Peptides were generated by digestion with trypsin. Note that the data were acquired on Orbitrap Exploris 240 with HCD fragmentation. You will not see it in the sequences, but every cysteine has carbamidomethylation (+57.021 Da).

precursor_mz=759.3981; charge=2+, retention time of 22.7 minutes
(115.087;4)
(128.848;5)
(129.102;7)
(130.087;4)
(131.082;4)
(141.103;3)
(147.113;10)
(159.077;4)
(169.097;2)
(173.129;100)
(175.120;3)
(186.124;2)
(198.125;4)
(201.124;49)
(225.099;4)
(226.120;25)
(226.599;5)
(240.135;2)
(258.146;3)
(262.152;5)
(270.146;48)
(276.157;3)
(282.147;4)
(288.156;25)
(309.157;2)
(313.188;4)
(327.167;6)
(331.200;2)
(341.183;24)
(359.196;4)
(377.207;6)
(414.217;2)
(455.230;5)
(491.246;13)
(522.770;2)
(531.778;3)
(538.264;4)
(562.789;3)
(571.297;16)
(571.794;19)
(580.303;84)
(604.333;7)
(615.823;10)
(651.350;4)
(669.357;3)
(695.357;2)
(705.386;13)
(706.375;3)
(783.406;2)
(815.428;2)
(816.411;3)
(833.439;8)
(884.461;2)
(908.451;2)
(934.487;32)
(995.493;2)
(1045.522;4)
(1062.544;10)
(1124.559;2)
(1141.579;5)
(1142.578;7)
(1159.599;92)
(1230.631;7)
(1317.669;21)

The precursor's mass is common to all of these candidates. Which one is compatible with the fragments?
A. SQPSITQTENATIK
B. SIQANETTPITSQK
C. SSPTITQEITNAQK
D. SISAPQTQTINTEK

Option D, SISAPQTQTINTEK. Looking at matched b and y ions, we get 1 for A, 3 for B, 1 for C and 19 for D.

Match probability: 0.99
Marked peaks: 173.129 [a2+]; 1159.599 [y10+]; 580.303 [y10++]; 201.124 [b2+]; 270.146 [b3-H2O+]; 934.487 [y8+]; 288.156 [b3+]; 226.120 [int(PQ)]; 341.183 [b4-H2O+]; 1317.669 [y12+]; 571.794 [y10-NH3++]; 571.297 [y10-H2O++]; 705.386 [y6+]; 491.246 [y4+]; 1062.544 [y9+]; 147.113 [y1+]; 615.823 [y11++]; 833.439 [y7+]; 129.102 [y1-H2O+]; 604.333 [y5+]; 1142.578 [y10-NH3+]; 1230.631 [y11+]; 327.167 [int(PQT)]; 377.207 [y3+]; 1141.579 [b11+]; 455.230 [int(PQTQ)]; 359.196 [b4+]; 131.082 [int(SA-CO)]; 198.125 [int(PQ-CO)]; 130.087 [y1-NH3+]; 1045.522 [y9-NH3+]; 159.077 [int(SA)]; 816.411 [y7-NH3+]; 141.103 [int(AP-CO)]; 669.357 [int(PQTQTI)]; 276.157 [y2+]; 258.146 [y2-H2O+]; 531.778 [y9++]; 522.770 [y9-H2O++]; 1124.559 [b11-NH3+]; 309.157 [int(PQT-H2O)]; 331.200 [a4+]; 815.428 [y7-H2O+]; 169.097 [int(AP)]